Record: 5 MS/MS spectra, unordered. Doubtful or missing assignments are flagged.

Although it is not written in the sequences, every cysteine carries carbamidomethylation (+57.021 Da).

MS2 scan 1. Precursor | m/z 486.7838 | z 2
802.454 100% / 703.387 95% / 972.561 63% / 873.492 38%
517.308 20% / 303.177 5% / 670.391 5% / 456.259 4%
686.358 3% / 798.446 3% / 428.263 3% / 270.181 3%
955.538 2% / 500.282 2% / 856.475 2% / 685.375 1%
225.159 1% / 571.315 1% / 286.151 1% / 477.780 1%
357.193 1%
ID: VAVWK(hib)QR
How sure: fairly confident, 90%
Precursor error: -2.3 ppm
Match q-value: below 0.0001
Marked peaks: b3 (270.18) | y2-NH3 (286.15) | y2 (303.18) | AVW internal (357.19) | a4 (428.26) | b4 (456.26) | precursor-H2O^2+ (477.78) | y3-NH3 (500.28) | y3 (517.31) | b5 (670.39) | y4-H2O (685.38) | y4-NH3 (686.36) | y4 (703.39) | b6 (798.45) | y5 (802.45) | y6 (873.49) | precursor (972.56)

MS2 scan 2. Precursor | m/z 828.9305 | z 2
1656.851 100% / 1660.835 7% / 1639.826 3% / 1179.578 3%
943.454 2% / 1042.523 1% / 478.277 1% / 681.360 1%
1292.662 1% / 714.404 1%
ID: NHLLHVFDEYK(hib)R
How sure: doubtful, 35%
Other contenders: none of these, leaning, 65%
Marked peaks: b4 (478.28) | y4 (681.36) | b6 (714.40) | y6 (943.45) | y7 (1042.52) | y8 (1179.58) | y9 (1292.66) | precursor (1656.85)

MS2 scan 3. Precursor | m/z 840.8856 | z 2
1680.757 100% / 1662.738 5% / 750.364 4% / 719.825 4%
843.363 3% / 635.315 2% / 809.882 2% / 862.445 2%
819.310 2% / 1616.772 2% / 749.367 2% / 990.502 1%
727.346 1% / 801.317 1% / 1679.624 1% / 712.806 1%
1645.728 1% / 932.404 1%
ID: IEEGM(ox)DQINK(hib)DMR
How sure: tentative, 40%
Other contenders: none of these, tentative, 60%
Marked peaks: y4 (635.32) | y11^2+ (719.83) | y5 (749.37) | b7-H2O (801.32) | b7 (819.31) | y6 (862.45) | b8 (932.40) | y7 (990.50) | precursor (1680.76)

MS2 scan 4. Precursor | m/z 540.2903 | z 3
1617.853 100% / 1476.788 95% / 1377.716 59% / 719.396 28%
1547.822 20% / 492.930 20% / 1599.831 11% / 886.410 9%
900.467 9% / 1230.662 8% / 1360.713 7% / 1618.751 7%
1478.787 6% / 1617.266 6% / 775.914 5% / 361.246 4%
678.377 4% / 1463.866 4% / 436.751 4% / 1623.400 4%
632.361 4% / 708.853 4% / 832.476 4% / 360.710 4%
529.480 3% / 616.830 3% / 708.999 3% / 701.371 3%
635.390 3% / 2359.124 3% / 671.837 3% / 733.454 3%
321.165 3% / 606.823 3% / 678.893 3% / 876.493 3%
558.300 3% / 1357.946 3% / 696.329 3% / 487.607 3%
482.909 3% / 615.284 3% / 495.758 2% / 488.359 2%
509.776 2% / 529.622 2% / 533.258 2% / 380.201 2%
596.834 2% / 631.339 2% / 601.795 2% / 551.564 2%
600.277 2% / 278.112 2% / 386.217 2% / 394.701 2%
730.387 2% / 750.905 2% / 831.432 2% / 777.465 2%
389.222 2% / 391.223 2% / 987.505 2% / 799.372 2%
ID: AAVFNHFISDGVK(hib)K
How sure: fairly confident, 85%
Other contenders: AAVFNHFISDGVKK(hib), doubtful, 5%
The site of the modification is ambiguous.
Precursor error: -1.5 ppm
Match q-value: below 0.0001
Protein match: Complement C3 (C3, P01027)
Marked peaks (top candidate): y2 (361.25) | b4 (389.22) | y12^3+ (492.93) | y10-H2O^2+ (606.82) | y5 (632.36) | y6 (719.40) | y12-NH3^2+ (730.39) | y7 (832.48) | b8 (900.47) | b9 (987.51) | y10 (1230.66) | y11 (1377.72) | y12 (1476.79) | y13 (1547.82)

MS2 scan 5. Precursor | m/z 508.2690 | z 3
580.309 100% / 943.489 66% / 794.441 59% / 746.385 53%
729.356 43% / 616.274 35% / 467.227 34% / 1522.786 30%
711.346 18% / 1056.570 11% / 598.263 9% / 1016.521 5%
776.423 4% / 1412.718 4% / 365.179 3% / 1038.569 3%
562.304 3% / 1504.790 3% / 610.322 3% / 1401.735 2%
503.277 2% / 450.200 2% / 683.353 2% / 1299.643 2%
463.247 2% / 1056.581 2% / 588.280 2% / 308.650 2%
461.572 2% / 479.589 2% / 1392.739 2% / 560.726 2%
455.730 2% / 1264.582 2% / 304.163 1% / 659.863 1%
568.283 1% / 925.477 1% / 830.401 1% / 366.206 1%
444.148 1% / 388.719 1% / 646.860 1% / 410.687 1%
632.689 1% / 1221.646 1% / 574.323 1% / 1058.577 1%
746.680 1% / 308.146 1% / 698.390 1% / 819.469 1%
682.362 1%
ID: IHYDSIK(hib)LYER
How sure: fairly confident, 90%
Precursor error: +1.6 ppm
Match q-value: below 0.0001
Protein match: Dimethylglycine dehydrogenase, mitochondrial (Dmgdh, Q9DBT9)
Marked peaks: y2 (304.16) | b6^2+ (365.18) | y5-H2O^2+ (388.72) | y3-NH3 (450.20) | b7-H2O^2+ (463.25) | y3 (467.23) | y4-H2O (562.30) | y4 (580.31) | a5 (588.28) | b5-H2O (598.26) | b9^2+ (610.32) | b5 (616.27) | b6-H2O (711.35) | b6 (729.36) | y5-H2O (776.42) | y5 (794.44) | b7-H2O (925.48) | b7 (943.49) | b8-H2O (1038.57) | b8 (1056.57) | precursor (1522.79)

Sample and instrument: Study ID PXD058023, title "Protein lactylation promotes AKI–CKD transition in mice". The sample derives from Mus musculus. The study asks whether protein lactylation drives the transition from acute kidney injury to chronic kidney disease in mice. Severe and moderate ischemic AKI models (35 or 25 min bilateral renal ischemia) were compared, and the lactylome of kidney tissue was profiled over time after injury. Kidney tissue ground in liquid nitrogen and lysed in 8 M urea with deacetylase inhibitors (NAM, TSA). Proteins reduced with DTT, alkylated with iodoacetamide and digested with trypsin. Lactyl-lysine peptides enriched, analysed by LC-MS/MS on a timsTOF Pro. The digest was prepared with trypsin. Instrument = timsTOF Pro. Fragments with a clear isotope pattern were recalculated as singly charged ions.